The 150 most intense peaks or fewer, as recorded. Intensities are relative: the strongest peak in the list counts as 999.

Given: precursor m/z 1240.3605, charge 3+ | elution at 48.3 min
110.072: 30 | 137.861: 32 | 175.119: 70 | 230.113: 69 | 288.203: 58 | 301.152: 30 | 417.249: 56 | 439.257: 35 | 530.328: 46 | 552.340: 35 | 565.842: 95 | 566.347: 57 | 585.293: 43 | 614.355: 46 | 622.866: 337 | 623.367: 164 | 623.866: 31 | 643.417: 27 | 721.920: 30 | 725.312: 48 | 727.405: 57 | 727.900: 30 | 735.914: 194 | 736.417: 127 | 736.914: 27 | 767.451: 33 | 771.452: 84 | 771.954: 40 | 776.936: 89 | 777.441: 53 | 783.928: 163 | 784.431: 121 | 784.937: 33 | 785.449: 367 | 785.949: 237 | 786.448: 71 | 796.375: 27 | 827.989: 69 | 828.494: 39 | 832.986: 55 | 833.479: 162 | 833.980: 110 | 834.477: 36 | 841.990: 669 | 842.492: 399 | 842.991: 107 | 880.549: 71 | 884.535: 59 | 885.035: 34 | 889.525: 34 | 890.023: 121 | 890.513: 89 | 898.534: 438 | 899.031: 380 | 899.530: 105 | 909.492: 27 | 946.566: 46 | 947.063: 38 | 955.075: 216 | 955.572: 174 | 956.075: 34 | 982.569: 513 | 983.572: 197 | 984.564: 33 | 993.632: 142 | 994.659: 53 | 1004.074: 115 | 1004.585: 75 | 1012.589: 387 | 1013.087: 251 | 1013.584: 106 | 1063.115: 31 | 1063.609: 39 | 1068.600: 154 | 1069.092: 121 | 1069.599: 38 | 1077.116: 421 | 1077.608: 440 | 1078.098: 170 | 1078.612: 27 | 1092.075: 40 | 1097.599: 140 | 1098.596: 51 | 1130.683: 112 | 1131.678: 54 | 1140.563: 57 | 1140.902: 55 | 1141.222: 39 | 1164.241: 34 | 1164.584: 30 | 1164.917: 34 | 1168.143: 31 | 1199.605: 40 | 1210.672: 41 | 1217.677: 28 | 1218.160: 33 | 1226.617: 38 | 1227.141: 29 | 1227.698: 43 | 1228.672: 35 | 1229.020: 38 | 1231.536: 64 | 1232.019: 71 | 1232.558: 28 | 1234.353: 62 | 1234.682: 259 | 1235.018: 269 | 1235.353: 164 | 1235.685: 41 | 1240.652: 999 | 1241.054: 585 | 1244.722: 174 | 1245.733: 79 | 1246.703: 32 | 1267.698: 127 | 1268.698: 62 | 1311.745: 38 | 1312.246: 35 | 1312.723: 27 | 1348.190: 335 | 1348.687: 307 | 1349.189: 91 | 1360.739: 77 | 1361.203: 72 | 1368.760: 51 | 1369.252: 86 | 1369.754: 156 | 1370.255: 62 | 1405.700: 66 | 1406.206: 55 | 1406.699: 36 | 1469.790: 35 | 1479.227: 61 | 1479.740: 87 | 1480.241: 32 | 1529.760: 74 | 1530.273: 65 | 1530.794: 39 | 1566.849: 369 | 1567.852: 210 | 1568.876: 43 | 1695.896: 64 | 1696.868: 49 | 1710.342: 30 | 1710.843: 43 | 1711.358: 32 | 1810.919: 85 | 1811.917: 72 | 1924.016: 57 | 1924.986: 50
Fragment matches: 175.119 y1, 288.203 y2, 417.249 y3, 530.328 y4, 643.417 y5, 982.569 y8, 1097.599 y9, 1210.672 y10, 1267.698 y11, 1368.760 y12, 1469.790 y13, 1566.849 y14, 783.928 y14(2+), 1695.896 y15, 1810.919 y16, 1924.016 y17, 767.451 b8, 880.549 b9, 993.632 b10, 1130.683 b11, 565.842 b11(2+), 1244.722 b12, 622.866 b12(2+), 735.914 b14(2+), 785.449 b15(2+), 841.990 b16(2+), 898.534 b17(2+), 955.075 b18(2+), 1012.589 b19(2+), 1077.116 b20(2+), 1311.745 b25(2+), 1227.698 b12-NH3, 614.355 b12-NH3(2+), 727.405 b14-NH3(2+), 776.936 b15-NH3(2+), 832.986 b16-H2O(2+), 833.479 b16-NH3(2+), 889.525 b17-H2O(2+), 890.023 b17-NH3(2+), 946.566 b18-NH3(2+), 1004.074 b19-NH3(2+), 1068.600 b20-NH3(2+), 1217.677 b23-H2O(2+), 1218.160 b23-NH3(2+), 1246.703 b24-NH3(2+), 1360.739 b26-NH3(2+), 1234.353 precursor-H2O(3+), 1234.682 precursor-NH3(3+), 439.257 int PEVL, 552.340 int PEVLI, 585.293 int PTTGLD, 110.072 immonium H, 566.347 b11(2+) 13C, 623.367 b12(2+) 13C, 623.866 b12(2+) 13C2, 727.900 b14-NH3(2+) 13C, 736.417 b14(2+) 13C, 736.914 b14(2+) 13C2, 777.441 b15-NH3(2+) 13C, 784.431 y14(2+) 13C, 784.937 y14(2+) 13C2, 785.949 b15(2+) 13C, 786.448 b15(2+) 13C2, 833.980 b16-NH3(2+) 13C, 834.477 b16-NH3(2+) 13C2, 842.492 b16(2+) 13C, 842.991 b16(2+) 13C2, 899.031 b17(2+) 13C, 899.530 b17(2+) 13C2, 947.063 b18-NH3(2+) 13C, 955.572 b18(2+) 13C, 956.075 b18(2+) 13C2, 983.572 y8 13C, 1004.585 b19-NH3(2+) 13C, 1013.087 b19(2+) 13C, 1013.584 b19(2+) 13C2, 1098.596 y9 13C, 1131.678 b11 13C, 1235.018 precursor-NH3(3+) 13C, 1235.353 precursor-NH3(3+) 13C2, 1235.685 precursor-NH3(3+) 13C3, 1245.733 b12 13C, 1268.698 y11 13C, 1312.246 b25(2+) 13C, 1567.852 y14 13C, 1811.917 y16 13C
Rank 1: QRVGLAAALLHNPEVLILDEPTTGLDPNQLLEIR
Conf.: 99%
Mods: none
Calculated mass: 3718.0418 Da
Mass error: +4.8 ppm
Matched intensity: 66%
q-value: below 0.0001
Neutral mass: 3718.060 Da
Stretches of unproven order: Q1-A8, P13-E14, P27-Q29

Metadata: Organisms in this study: Cellulophaga lytica and Pseudosulfitobacter pseudonitzschiae. Experimental condition: material: cells from agar colonies; medium: RMAR agar (1.2% agar). The protease here was trypsin. The mass spectrometer used was Orbitrap Exploris 480, with HCD as the fragmentation method.